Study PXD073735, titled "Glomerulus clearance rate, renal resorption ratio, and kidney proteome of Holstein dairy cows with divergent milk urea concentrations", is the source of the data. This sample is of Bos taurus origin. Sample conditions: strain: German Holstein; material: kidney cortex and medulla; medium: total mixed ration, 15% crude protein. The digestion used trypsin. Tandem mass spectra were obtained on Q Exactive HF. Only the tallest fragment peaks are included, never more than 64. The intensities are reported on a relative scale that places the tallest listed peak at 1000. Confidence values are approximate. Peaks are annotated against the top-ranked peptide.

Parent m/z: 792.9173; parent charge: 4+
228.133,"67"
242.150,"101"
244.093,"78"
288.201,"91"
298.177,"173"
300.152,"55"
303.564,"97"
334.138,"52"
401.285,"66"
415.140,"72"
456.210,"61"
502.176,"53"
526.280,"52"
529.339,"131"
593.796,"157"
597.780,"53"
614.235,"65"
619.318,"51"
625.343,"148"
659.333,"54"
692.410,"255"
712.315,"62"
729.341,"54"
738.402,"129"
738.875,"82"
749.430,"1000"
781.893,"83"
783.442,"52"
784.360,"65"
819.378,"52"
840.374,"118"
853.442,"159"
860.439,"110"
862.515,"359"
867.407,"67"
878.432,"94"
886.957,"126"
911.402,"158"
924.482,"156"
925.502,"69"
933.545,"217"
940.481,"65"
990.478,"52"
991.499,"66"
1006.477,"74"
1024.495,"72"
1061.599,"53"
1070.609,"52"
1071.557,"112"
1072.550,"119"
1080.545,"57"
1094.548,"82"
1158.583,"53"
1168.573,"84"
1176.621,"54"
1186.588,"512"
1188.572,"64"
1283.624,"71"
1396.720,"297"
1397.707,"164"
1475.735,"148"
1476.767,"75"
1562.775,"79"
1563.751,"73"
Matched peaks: {"288.201": "y2 +LR", "401.285": "y3 +L", "529.339": "y4 +Q", "692.410": "y5 +Y", "749.430": "y6 +G", "862.515": "y7 +L", "933.545": "y8 +A", "1061.599": "y9 +Q", "1176.621": "y10 +D", "1475.735": "y13 +PSD", "1562.775": "y14 +S", "781.893": "y14^2+", "886.957": "y16^2+ +PI", "1158.583": "y21^2+", "242.150": "b2 +IQ", "526.280": "b4 +FH", "625.343": "b5 +V", "853.442": "b7 +LD", "924.482": "b8 +A", "1071.557": "b9 +F", "1186.588": "b10 +D", "593.796": "b10^2+", "1283.624": "b11 +P", "1396.720": "b12 +L", "878.432": "y16-NH3^2+", "1168.573": "b10-H2O", "1476.767": "b13-NH3", "738.402": "b13-H2O^2+", "738.875": "b13-NH3^2+", "244.093": "int(DQ)", "298.177": "int(PIS)", "300.152": "int(LDA)", "334.138": "int(DAF)", "614.235": "int(PSDDQA)"}
Best hit: IQFHVLDAFDPLPISPSDDQALGYQLLR (prob. 0.99)
Mods: none
Molecular formula: C146H222N36O43
Calculated mass: 3167.6291 Da
Mass error: +3.5 ppm
Backbone bonds with an ion: 20 of 27
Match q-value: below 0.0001
Precursor neutral mass: 3167.640 Da
Residues the ladder does not order: I1-Q2, F3-H4, L6-D7, P13-I14, P16-D18, L27-R28